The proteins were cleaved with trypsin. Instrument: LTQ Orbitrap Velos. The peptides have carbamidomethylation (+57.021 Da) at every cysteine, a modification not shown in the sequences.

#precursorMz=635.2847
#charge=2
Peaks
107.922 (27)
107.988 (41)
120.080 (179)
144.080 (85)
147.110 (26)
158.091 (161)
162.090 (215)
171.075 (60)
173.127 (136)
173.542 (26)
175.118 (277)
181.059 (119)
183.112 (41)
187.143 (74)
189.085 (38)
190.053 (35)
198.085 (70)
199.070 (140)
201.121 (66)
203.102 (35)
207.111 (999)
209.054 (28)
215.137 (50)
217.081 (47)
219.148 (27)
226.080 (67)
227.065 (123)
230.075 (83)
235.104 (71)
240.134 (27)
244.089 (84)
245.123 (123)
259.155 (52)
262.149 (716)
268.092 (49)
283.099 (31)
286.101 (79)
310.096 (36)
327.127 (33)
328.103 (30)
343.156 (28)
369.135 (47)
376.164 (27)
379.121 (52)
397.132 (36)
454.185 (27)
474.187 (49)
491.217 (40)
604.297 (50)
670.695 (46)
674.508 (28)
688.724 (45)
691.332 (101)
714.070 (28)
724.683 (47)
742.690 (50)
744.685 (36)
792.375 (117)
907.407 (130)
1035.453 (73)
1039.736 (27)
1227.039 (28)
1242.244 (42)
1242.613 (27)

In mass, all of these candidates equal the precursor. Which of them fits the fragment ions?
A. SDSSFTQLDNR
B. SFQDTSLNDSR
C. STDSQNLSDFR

It is B, SFQDTSLNDSR.

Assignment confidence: 0.99
Annotated peaks:
m/z 175.118: y1
m/z 262.149: y2
m/z 491.217: y4
m/z 604.297: y5
m/z 691.332: y6
m/z 792.375: y7
m/z 907.407: y8
m/z 1035.453: y9
m/z 235.104: b2
m/z 158.091: y1-NH3
m/z 245.123: y2-NH3
m/z 474.187: y4-NH3
m/z 207.111: a2
m/z 171.075: int(TS-H2O)
m/z 173.127: int(SL-CO)
m/z 183.112: int(SL-H2O)
m/z 189.085: int(TS)
m/z 199.070: int(DT-H2O)
m/z 201.121: int(SL)
m/z 217.081: int(DT)
m/z 230.075: int(ND)
m/z 244.089: int(QD)
m/z 343.156: int(LND)
m/z 120.080: F immonium